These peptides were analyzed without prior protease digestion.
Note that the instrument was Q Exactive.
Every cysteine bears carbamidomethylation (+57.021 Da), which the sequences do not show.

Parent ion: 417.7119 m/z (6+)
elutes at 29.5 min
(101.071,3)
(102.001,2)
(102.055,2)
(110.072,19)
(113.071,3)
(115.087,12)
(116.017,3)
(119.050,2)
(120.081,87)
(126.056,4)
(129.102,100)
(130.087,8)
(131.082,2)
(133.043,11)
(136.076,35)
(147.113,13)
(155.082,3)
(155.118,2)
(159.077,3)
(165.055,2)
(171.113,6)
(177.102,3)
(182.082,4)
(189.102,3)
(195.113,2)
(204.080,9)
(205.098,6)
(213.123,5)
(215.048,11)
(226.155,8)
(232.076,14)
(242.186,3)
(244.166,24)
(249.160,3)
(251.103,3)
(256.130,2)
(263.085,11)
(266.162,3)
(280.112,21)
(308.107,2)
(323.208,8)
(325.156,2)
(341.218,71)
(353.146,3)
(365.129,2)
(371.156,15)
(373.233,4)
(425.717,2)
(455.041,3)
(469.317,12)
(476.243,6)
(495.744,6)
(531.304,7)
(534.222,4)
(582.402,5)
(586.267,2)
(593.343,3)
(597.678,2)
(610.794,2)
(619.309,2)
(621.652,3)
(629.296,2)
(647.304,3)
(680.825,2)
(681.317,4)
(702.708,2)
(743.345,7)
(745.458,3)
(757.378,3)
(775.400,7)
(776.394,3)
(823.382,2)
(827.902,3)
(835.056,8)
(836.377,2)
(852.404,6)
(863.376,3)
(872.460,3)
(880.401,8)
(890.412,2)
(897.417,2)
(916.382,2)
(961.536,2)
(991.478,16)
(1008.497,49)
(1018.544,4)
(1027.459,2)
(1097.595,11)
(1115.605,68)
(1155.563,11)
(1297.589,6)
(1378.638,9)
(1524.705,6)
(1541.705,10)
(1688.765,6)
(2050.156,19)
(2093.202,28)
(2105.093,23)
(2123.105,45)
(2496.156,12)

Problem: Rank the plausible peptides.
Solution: ACFGTQREGNHKPGTDYLKPPK (very high)

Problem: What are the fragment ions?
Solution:
- 101.071: Imm-Q
- 102.055: Imm-E
- 110.072: Imm-H
- 120.081: Imm-F
- 129.102: y1-H2O
- 130.087: y1-NH3
- 131.082: int GT-CO
- 133.043: Imm-C(cam)
- 136.076: Imm-Y
- 147.113: y1
- 155.082: int PG
- 159.077: int GT
- 171.113: y3^2
- 177.102: int FG-CO
- 195.113: int PP
- 204.080: a2
- 205.098: int FG
- 226.155: y2-H2O
- 232.076: b2
- 242.186: int LK
- 244.166: y2
- 249.160: y6^3
- 256.130: int PGT
- 266.162: int HK
- 280.112: int CF-CO
- 308.107: int CF
- 323.208: y3-H2O
- 341.218: y3
- 365.129: int CFG
- 371.156: int PGTD
- 373.233: y6^2
- 469.317: y4
- 534.222: int PGTDY
- 582.402: y5
- 586.267: b16^3
- 647.304: int PGTDYL
- 745.458: y6
- 961.536: y8
- 1097.595: y10-H2O
- 1115.605: y10
- 2105.093: y19-H2O
- 2123.105: y19

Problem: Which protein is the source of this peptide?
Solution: Arginase-1 (Arg1, Q61176), residues 302 to 323.

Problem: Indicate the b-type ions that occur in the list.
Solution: b2 and b16.